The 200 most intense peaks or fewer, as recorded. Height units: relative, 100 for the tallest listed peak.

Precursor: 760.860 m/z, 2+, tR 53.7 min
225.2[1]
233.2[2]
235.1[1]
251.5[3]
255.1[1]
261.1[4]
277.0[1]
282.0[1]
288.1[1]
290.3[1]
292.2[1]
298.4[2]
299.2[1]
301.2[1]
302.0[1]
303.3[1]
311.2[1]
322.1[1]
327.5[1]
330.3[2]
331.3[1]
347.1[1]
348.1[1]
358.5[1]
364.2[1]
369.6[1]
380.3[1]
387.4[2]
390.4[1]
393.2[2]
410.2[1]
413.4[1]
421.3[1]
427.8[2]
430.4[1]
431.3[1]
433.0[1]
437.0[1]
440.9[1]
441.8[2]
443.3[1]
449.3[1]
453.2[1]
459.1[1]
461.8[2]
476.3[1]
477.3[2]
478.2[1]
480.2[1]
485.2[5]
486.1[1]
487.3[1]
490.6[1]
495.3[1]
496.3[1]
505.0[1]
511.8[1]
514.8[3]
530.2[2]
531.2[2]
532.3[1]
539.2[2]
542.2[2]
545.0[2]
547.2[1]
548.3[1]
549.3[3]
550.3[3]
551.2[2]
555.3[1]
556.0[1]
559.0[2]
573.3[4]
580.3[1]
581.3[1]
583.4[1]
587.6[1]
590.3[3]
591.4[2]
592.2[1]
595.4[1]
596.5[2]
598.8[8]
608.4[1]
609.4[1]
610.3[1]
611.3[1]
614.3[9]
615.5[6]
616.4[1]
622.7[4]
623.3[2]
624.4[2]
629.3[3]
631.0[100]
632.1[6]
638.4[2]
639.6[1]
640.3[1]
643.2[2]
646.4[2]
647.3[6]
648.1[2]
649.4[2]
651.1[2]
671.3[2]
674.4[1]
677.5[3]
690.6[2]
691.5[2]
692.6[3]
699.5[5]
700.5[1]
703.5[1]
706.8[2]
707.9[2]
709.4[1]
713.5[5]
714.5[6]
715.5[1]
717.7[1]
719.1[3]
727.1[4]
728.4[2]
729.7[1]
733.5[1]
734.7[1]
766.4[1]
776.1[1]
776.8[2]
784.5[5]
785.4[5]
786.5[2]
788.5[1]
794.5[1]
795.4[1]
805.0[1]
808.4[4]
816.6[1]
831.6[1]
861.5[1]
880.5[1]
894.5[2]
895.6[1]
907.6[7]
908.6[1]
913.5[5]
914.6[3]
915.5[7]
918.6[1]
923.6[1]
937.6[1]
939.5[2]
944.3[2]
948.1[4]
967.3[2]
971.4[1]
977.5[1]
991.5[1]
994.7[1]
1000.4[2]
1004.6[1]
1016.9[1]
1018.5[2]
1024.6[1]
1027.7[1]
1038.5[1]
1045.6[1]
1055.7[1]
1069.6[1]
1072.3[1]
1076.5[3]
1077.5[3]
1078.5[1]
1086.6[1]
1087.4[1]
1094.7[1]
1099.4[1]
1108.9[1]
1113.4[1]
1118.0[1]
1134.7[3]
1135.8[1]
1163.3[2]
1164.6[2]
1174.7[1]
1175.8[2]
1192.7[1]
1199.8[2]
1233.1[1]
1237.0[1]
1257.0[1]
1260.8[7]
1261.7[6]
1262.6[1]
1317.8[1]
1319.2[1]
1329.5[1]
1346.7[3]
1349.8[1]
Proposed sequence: FLPSYQ(deam)AVEYM(ox)R, 95%
PTMs: deamidation on Q6 and oxidation on M11; Molecular formula: C70H101N15O21S; Backbone bonds with an ion: 8 of 11; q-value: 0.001; Measured neutral mass: 1519.705 Da; Order not fixed by the main ion series: F1-L2, P3-S4, Y10-M11
Assignments: {"485.2": "y_3", "614.3": "y_4", "713.5": "y_5", "784.5": "y_6", "913.5": "y_7", "1076.5": "y_8", "631.0": "y_10++", "261.1": "b_2", "808.4": "b_7", "907.6": "b_8", "1346.7": "b_11", "590.3": "b_5-H2O", "233.2": "a_2", "486.1": "y_3 isotope", "908.6": "b_8 isotope", "914.6": "y_7 isotope", "1077.5": "y_8 isotope"}

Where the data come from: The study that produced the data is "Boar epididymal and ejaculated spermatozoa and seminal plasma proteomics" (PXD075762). The sample analysed here came from Sus scrofa domesticus. Sample conditions: strain: Pietrain; material: ejaculated spermatozoa; health: mature fertile; fraction: gel band 16; extract: SDS extraction, SDS-PAGE in-gel tryptic digest. Protease for the digest: trypsin. The mass spectrometer used was LTQ Orbitrap Velos, with CID as the fragmentation method. Fragment tolerance: 0.5 m/z.